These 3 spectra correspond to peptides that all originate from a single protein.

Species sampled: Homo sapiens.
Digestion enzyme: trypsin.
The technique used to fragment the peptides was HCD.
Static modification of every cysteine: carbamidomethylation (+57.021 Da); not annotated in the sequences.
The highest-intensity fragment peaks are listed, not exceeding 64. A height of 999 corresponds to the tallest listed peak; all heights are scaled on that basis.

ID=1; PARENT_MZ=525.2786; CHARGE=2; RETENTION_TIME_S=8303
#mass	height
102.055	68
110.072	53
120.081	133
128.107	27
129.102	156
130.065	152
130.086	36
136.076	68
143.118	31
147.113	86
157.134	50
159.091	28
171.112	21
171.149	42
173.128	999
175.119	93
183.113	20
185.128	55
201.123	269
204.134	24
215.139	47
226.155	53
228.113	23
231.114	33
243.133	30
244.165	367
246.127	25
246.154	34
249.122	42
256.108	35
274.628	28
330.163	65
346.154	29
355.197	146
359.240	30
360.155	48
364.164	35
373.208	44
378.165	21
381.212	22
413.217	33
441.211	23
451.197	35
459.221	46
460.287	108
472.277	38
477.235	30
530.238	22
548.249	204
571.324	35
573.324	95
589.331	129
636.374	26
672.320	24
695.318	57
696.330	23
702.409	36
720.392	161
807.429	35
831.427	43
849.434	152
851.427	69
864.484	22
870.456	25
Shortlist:
1) SLEFTVEPK 0.99
Assignments:
| m/z | ion |
|---|---|
| 173.13 | a_2 |
| 244.17 | y_2 |
| 201.12 | b_2 |
| 720.39 | y_6 |
| 129.10 | y_1-H2O |
| 849.43 | y_7 |
| 355.20 | y_3-H2O |
| 120.08 | Imm-F |
| 573.32 | y_5 |
| 147.11 | y_1 |
| 102.06 | Imm-E |
| 330.16 | b_3 |
| 226.16 | y_2-H2O |
| 360.16 | int. EFT-H2O |
| 215.14 | int. LE-CO |
| 459.22 | b_4-H2O |
| 373.21 | y_3 |
| 831.43 | y_7-H2O |
| 249.12 | int. FT |
| 472.28 | y_4 |
| 130.09 | y_1-NH3 |
| 231.11 | int. FT-H2O |
| 477.24 | b_4 |
| 243.13 | int. LE |
| 378.17 | int. EFT |
| 183.11 | b_2-H2O |

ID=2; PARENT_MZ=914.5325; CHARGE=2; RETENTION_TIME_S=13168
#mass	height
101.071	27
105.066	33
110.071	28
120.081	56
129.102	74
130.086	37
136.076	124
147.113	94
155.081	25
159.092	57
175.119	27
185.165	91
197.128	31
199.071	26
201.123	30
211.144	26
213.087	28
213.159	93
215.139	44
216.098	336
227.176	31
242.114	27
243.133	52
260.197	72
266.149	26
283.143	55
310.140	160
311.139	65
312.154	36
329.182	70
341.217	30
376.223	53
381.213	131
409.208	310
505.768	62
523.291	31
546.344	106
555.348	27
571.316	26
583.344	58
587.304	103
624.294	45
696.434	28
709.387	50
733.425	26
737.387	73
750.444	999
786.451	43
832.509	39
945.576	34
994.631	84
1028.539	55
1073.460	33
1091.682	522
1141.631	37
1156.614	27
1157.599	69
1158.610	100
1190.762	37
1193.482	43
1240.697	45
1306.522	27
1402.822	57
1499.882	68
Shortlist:
1) SQIPPDVPPPLASGLVLK 0.99
Assignments:
| m/z | ion |
|---|---|
| 750.44 | y_15(2+) |
| 1091.68 | y_11 |
| 216.10 | b_2 |
| 409.21 | b_4-NH3 |
| 310.14 | int. PPD |
| 546.34 | y_11(2+) |
| 147.11 | y_1 |
| 213.16 | int. LV |
| 185.17 | int. LV-CO |
| 994.63 | y_10 |
| 129.10 | y_1-H2O |
| 737.39 | b_7 |
| 260.20 | y_2 |
| 329.18 | b_3 |
| 1499.88 | y_15 |
| 1402.82 | y_14 |
| 1028.54 | b_10 |
| 709.39 | a_7 |
| 130.09 | y_1-NH3 |
| 1141.63 | b_11 |
| 312.15 | b_3-NH3 |
| 197.13 | int. VP |
| 523.29 | b_5 |
| 213.09 | int. PD |
| 101.07 | Imm-Q |
| 199.07 | b_2-NH3 |
| 211.14 | int. IP |

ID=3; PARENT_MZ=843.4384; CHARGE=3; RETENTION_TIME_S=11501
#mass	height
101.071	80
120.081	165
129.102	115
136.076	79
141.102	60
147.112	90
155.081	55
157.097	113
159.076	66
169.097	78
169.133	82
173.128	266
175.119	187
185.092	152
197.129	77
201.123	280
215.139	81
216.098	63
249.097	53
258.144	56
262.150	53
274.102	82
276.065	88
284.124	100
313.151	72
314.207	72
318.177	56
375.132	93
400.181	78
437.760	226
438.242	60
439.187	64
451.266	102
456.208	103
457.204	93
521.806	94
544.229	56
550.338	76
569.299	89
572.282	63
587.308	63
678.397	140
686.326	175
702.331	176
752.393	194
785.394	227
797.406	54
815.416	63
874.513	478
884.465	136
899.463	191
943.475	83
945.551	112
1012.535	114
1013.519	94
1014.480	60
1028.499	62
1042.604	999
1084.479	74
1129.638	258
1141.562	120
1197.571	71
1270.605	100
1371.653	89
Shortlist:
1) SPTSTIDLQSGPSQSPAPVQVYIR 0.99
Assignments:
| m/z | ion |
|---|---|
| 1042.60 | y_9 |
| 874.51 | y_7 |
| 1129.64 | y_10 |
| 437.76 | y_7(2+) |
| 175.12 | y_1 |
| 702.33 | b_7 |
| 185.09 | b_2 |
| 678.40 | y_5 |
| 157.10 | a_2 |
| 945.55 | y_8 |
| 456.21 | b_5-H2O |
| 451.27 | y_3 |
| 521.81 | y_9(2+) |
| 569.30 | b_6-H2O |
| 943.48 | b_9 |
| 169.13 | int. PV-CO |
| 215.14 | int. TI |
| 101.07 | Imm-Q |
| 136.08 | Imm-Y |
| 169.10 | int. PA |
| 400.18 | int. PSQS |
| 197.13 | int. PV |
| 550.34 | y_4 |
| 313.15 | int. PSQ |
| 216.10 | int. QS |
| 587.31 | b_6 |
| 815.42 | b_8 |
| 141.10 | int. PA-CO |
| 258.14 | a_3 |
| 155.08 | int. GP |
| 797.41 | b_8-H2O |

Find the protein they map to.
Spermatogenesis-associated protein 31H1 (SPATA31H1, Q68DN1).